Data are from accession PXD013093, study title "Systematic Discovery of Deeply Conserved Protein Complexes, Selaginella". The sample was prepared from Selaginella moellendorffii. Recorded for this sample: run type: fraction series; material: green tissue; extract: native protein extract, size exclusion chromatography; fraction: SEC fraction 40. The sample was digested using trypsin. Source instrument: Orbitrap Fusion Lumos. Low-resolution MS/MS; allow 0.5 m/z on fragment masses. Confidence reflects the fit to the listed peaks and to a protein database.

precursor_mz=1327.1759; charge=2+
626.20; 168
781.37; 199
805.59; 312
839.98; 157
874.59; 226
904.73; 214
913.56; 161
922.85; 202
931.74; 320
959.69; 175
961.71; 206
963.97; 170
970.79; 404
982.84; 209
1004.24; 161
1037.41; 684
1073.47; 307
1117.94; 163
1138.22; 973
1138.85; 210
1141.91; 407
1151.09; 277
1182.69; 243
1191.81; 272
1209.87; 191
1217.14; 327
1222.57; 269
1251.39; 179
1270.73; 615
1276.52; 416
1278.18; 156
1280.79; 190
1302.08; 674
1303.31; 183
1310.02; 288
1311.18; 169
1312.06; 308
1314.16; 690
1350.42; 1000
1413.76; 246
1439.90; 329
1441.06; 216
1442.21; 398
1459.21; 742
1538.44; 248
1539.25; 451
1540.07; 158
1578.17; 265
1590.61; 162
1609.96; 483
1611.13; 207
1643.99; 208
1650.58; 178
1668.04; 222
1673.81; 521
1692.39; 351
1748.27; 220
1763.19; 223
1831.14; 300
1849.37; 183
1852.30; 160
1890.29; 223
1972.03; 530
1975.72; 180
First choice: WAM[Oxidation]LATLGAIAVETFTGVTWQDAGK (highly likely, 90%)
PTMs: oxidation on M3; Monoisotopic mass: 2652.3258 Da; Mass error: +4.3 ppm; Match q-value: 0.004; Residues the ladder does not order: W1-T6, L7-A9, A11-V12, E13-T14, F15-T16, T19-K25
Peak labels:
626.20; 168 (?)
781.37; 199 (?)
805.59; 312 (y7)
839.98; 157 (?)
874.59; 226 (?)
904.73; 214 (y8)
913.56; 161 (b9-H2O)
922.85; 202 (?)
931.74; 320 (b9)
959.69; 175 (?)
961.71; 206 (y9)
963.97; 170 (?)
970.79; 404 (?)
982.84; 209 (y19^2)
1004.24; 161 (?)
1037.41; 684 (?)
1073.47; 307 (?)
1117.94; 163 (?)
1138.22; 973 (?)
1138.85; 210 (?)
1141.91; 407 (?)
1151.09; 277 (?)
1182.69; 243 (?)
1191.81; 272 (y11-H2O)
1209.87; 191 (y11)
1217.14; 327 (?)
1222.57; 269 (?)
1251.39; 179 (?)
1270.73; 615 (?)
1276.52; 416 (?)
1278.18; 156 (?)
1280.79; 190 (?)
1302.08; 674 (?)
1303.31; 183 (?)
1310.02; 288 (?)
1311.18; 169 (?)
1312.06; 308 (?)
1314.16; 690 (?)
1350.42; 1000 (?)
1413.76; 246 (?)
1439.90; 329 (y13)
1441.06; 216 (y13 13C)
1442.21; 398 (?)
1459.21; 742 (?)
1538.44; 248 (?)
1539.25; 451 (?)
1540.07; 158 (?)
1578.17; 265 (?)
1590.61; 162 (?)
1609.96; 483 (y15)
1611.13; 207 (y15 13C)
1643.99; 208 (?)
1650.58; 178 (?)
1668.04; 222 (?)
1673.81; 521 (?)
1692.39; 351 (?)
1748.27; 220 (?)
1763.19; 223 (?)
1831.14; 300 (b18-H2O)
1849.37; 183 (b18)
1852.30; 160 (?)
1890.29; 223 (?)
1972.03; 530 (?)
1975.72; 180 (?)